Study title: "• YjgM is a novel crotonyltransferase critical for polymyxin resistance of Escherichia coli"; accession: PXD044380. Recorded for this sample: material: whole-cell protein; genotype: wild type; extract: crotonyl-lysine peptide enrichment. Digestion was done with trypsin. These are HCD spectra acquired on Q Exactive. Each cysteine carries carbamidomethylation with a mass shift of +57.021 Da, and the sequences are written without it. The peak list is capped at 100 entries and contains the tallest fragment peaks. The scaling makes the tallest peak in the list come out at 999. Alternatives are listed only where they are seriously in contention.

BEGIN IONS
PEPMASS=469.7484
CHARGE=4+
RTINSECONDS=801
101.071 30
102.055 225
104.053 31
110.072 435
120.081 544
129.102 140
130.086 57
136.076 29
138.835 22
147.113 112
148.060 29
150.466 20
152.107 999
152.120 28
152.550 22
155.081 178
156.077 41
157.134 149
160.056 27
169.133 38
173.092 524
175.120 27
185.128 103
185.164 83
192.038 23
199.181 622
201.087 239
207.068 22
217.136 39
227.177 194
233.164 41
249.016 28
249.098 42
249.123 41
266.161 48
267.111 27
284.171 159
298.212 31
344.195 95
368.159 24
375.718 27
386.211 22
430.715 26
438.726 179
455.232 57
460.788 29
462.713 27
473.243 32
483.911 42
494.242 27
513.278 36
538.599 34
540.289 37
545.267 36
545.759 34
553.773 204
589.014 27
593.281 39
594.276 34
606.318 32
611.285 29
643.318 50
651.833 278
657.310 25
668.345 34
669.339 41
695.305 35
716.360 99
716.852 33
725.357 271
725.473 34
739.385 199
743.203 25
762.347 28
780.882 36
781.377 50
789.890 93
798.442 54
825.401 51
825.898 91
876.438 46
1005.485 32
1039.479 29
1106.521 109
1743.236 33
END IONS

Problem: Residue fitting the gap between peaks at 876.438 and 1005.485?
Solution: Delta = 129.047; match: glutamate (E) (residue mass 129.043).

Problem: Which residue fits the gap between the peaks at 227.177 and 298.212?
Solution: Gap: 71.035 | Match: alanine (A) | Residue mass: 71.037

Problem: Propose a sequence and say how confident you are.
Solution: LLAEFK(cr)TEHAQQQHK (very strong, 99%)

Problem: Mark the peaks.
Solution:
ion	m/z
y1	147.11
y2	284.17
y4	540.29
y5	668.35
y6	739.39
y7	876.44
y7²⁺	438.73
y8	1005.49
y9	1106.52
y9²⁺	553.77
y10²⁺	651.83
y11²⁺	725.36
y11³⁺	483.91
y12²⁺	789.89
y13²⁺	825.40
b2	227.18
b3	298.21
y1-H2O	129.10
y1-NH3	130.09
y2-H2O	266.16
y8-H2O²⁺	494.24
y9-NH3²⁺	545.27
y10-NH3²⁺	643.32
y11-H2O²⁺	716.36
y11-NH3²⁺	716.85
y12-H2O²⁺	780.88
y12-NH3²⁺	781.38
a2	199.18
internal LA-CO	157.13
internal AE-CO	173.09
internal LA	185.13
internal AE	201.09
internal EH-H2O	249.10
internal EH	267.11
internal FK(cr)	344.20
internal TEH	368.16
internal EFK(cr)-H2O	455.23
internal EFK(cr)	473.24
imm Q	101.07
imm E	102.06
imm H	110.07
imm F	120.08
y13²⁺ M+1	825.90

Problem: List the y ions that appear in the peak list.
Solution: y1, y2, y4, y5, y6, y7, y8, y9, y10, y11, y12 and y13.

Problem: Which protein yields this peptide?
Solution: tRNA (guanine-N(1)-)-methyltransferase (trmD, P0A875), residues 236 to 250.

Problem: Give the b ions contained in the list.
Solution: b2 and b3.